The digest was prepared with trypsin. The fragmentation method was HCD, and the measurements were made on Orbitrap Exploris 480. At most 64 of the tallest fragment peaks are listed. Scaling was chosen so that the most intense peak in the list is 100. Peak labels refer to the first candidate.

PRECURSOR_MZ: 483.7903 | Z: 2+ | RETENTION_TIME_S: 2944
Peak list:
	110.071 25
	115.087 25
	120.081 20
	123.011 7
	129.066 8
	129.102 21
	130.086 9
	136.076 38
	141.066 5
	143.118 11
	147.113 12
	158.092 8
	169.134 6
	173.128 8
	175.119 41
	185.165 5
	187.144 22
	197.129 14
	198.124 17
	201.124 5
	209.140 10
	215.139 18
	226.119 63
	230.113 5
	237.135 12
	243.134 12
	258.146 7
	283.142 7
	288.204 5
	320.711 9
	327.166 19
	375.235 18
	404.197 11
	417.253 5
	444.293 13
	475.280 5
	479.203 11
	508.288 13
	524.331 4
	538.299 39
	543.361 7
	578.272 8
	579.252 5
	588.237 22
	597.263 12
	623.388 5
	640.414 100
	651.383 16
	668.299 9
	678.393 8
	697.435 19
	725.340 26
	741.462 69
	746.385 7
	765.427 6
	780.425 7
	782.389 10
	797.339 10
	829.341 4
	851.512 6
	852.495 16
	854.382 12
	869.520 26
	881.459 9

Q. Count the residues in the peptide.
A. Number of residues: 9.

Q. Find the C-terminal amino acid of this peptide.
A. Arginine, symbol R.

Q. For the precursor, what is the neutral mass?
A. Subtract 1.00728 from the m/z and multiply the result by 2: 965.566 Da.

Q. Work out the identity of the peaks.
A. {"y1": 175.12, "y4": 444.29, "y5": 543.36, "y6": 640.41, "y6^2+": 320.71, "y7": 741.46, "y8": 869.52, "b2": 226.12, "b3": 327.17, "y1-NH3": 158.09, "y6-NH3": 623.39, "y8-H2O": 851.51, "y8-NH3": 852.50, "a2": 198.12, "precursor-NH3^2+": 475.28}

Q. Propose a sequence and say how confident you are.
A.
  PQTPVGIVR | 99%

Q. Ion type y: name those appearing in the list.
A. y1, y4, y5, y6, y7 and y8.

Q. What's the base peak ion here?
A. That peak, m/z 640.414, is y6: the last 6 residues (PVGIVR), charge 1+.

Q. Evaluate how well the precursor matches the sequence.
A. Calculated m/z: 483.7902; error: +0.2 ppm.

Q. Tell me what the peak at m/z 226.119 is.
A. The peak at m/z 226.119 belongs to b2, i.e. the first 2 residues (PQ), charge 1+.